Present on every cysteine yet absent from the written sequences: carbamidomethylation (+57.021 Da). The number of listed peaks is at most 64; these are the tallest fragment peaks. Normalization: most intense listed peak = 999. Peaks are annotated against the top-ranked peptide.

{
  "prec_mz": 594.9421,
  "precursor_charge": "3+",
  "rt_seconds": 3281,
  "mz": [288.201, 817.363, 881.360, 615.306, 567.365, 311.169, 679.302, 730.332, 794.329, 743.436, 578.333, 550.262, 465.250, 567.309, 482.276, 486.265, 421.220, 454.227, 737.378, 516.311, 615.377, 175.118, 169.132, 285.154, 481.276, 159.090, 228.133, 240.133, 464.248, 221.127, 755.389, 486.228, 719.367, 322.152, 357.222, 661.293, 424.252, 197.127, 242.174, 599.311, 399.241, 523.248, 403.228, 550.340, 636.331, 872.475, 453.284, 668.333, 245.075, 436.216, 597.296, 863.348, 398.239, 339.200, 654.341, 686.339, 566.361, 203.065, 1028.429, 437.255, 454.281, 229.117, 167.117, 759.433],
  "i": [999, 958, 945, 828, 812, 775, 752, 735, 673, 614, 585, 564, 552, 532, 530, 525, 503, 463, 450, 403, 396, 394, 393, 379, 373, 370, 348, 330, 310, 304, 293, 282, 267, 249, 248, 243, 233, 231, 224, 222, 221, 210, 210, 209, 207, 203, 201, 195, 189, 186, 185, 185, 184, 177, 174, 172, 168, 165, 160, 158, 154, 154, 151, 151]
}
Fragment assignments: 175.118 = y1 +R | 322.152 = y2 +M(ox) | 421.220 = y3 +V | 550.262 = y4 +E | 679.302 = y5 +E | 794.329 = y6 +D | 881.360 = y7 +S | 1028.429 = y8 +F | 240.133 = b2 +(pyro)-QK | 339.200 = b3 +V | 454.227 = b4 +D | 567.309 = b5 +L | 654.341 = b6 +S | 755.389 = b7 +T | 357.222 = y3-64 | 486.265 = y4-64 | 615.306 = y5-64 | 661.293 = y5-18 | 730.332 = y6-64 | 817.363 = y7-64 | 863.348 = y7-18 | 436.216 = b4-18 | 636.331 = b6-18 | 737.378 = b7-18
Likeliest peptide: (pyro)-QKVDLSTFSDEEVM(ox)R
Estimated probability: 0.99
Close rivals: none close
Modifications: cyclisation to pyroglutamate on the N-terminus and oxidation on M14; Formula: C75H119N19O29S; Precursor mass error: -5.4 ppm; Matched intensity: 46%; Backbone bonds with an ion: 13 of 14; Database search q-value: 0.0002; Observed mass: 1781.804 Da; Stretches of unproven order: Q1-K2

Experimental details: Proteolysis was carried out with trypsin. Note that the data were acquired on Orbitrap Fusion Lumos with HCD fragmentation.